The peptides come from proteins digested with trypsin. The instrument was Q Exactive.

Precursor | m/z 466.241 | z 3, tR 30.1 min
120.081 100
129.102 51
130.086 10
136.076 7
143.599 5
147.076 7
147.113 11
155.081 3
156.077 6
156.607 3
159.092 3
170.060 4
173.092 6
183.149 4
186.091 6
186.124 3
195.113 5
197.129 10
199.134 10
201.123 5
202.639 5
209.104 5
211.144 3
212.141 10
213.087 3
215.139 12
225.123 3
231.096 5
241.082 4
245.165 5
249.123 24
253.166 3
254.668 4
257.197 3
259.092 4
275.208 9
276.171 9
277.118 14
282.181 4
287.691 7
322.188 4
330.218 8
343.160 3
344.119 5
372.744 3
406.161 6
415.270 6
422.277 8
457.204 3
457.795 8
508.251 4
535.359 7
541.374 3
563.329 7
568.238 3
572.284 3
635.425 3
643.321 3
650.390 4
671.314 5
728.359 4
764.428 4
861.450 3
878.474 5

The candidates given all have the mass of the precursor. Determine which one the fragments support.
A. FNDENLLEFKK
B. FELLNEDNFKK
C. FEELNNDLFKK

FEELNNDLFKK, listed as C.

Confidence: very high
Matched peaks:
120.081,immonium F
129.102,y1-H2O
249.123,a2
277.118,b2
147.113,y1
130.086,y1-NH3
275.208,y2
276.171,internal FK
422.277,y3
535.359,y4
406.161,b3
878.474,y7
231.096,internal EE-CO
344.119,internal NND
764.428,y6
259.092,internal EE
241.082,internal EE-H2O
650.390,y5
457.204,internal LNND
861.450,y7-NH3
343.160,internal NDL
257.197,y2-H2O